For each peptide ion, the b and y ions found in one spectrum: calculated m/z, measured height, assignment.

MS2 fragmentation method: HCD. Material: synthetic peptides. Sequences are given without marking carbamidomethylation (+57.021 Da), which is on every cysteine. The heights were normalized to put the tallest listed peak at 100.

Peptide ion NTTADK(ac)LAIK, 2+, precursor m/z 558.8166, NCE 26
147.113 12 y1
216.098 48 b2
260.197 8 y2
317.146 3 b3
331.234 11 y3
400.747 3 y7²⁺
444.318 6 y4
451.271 9 y8²⁺
501.795 7 y9²⁺
614.424 12 y5
729.451 34 y6
800.488 61 y7
857.436 1 b8
901.535 100 y8
1002.583 3 y9

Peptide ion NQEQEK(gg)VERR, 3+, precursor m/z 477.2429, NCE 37
166.114 15 y2²⁺
175.119 55 y1
243.109 14 b2
280.169 11 y4²⁺
331.220 25 y2
401.238 26 y5²⁺
465.759 30 y6²⁺
529.789 78 y7²⁺
594.310 100 y8²⁺
658.339 23 y9²⁺

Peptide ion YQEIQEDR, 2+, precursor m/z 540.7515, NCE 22
175.119 4 y1
290.146 8 y2
292.129 94 b2
419.188 11 y3
421.172 30 b3
459.220 15 y7²⁺
534.256 13 b4
547.247 33 y4
660.331 28 y5
662.314 3 b5
789.374 100 y6
791.357 2 b6
906.384 1 b7
917.432 4 y7

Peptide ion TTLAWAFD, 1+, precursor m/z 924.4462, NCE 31
203.103 25 b2
281.113 75 y2
316.187 75 b3
387.224 100 b4
538.230 39 y4
573.303 43 b5
644.340 57 b6